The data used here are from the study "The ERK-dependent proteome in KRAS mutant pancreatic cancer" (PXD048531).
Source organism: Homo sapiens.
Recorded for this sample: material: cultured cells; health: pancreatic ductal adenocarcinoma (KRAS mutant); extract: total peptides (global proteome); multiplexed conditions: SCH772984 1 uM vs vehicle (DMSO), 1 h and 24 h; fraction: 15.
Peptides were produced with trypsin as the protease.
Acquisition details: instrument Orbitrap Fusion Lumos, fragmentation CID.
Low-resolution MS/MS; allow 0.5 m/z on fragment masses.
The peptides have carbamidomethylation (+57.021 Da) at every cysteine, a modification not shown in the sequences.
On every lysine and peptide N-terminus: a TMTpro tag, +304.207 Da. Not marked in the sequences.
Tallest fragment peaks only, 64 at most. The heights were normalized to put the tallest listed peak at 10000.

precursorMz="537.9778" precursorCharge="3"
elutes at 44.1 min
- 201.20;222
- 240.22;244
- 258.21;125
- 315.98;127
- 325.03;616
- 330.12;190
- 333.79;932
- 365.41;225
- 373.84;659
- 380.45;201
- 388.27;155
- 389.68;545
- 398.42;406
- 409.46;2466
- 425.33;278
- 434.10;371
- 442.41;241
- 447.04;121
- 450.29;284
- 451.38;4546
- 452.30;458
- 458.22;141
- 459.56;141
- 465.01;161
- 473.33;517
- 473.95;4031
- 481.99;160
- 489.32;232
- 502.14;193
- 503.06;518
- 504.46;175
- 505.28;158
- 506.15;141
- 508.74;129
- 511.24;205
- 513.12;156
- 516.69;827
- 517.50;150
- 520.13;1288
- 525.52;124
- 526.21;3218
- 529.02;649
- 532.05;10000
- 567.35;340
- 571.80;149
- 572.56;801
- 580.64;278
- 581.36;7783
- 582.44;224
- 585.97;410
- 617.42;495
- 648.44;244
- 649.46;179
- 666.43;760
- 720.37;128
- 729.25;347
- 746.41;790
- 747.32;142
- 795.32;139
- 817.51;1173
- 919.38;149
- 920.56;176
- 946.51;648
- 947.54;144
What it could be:
#1 ALQEAEQSK: 0.99
Modified residues: only the fixed ones | Monoisotopic mass: 1610.9125 Da | Error: -0.6 ppm | Intensity explained: 70% | From protein: E3 ubiquitin-protein ligase TRIM47 (TRIM47, Q96LD4) | Taxon: Homo sapiens | Measured neutral mass: 1610.912 Da | Stretches of unproven order: A1-L2, Q7-S8
Assigned peaks: 451.38 (y1), 666.43 (y3), 333.79 (y3++), 398.42 (y4++), 489.32 (b2), 617.42 (b3), 746.41 (b4), 373.84 (b4++), 817.51 (b5), 409.46 (b5++), 946.51 (b6), 473.95 (b6++), 581.36 (b8++), 648.44 (y3-H2O), 572.56 (b8-H2O++), 532.05 (precursor-H2O+++), 452.30 (y1 13C), 747.32 (b4 13C), 947.54 (b6 13C)